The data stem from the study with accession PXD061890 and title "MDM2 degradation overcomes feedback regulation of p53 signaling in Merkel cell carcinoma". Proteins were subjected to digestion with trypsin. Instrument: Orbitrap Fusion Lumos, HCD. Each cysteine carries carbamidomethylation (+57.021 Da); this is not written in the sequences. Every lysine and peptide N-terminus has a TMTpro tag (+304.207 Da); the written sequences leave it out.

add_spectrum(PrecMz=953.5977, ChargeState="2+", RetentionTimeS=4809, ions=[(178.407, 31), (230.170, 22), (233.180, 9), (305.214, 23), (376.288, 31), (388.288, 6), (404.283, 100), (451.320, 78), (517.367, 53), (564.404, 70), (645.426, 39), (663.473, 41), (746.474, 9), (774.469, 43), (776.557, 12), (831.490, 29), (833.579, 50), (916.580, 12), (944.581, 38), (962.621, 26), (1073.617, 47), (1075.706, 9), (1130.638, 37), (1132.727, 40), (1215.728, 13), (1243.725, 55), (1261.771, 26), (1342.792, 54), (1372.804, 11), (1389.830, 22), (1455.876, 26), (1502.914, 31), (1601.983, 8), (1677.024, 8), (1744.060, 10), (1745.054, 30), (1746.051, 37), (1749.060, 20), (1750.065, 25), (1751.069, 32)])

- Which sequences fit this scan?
  VIQEGLEGLVLK
Posterior probability: 99%

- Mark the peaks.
  305.214,cleaved tag
376.288,a1+
404.283,b1+
451.320,y1+
517.367,b2+
564.404,y2+
645.426,b3+
663.473,y3+
746.474,a4+
774.469,b4+
776.557,y4+
831.490,b5+
833.579,y5+
916.580,a6+
944.581,b6+
962.621,y6+
1073.617,b7+
1075.706,y7+
1130.638,b8+
1132.727,y8+
1215.728,a9+
1243.725,b9+
1261.771,y9+
1342.792,b10+
1372.804,y10-NH3+
1389.830,y10+
1455.876,b11+
1502.914,y11+

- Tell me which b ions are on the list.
  b1, b2, b3, b4, b5, b6, b7, b8, b9, b10 and b11.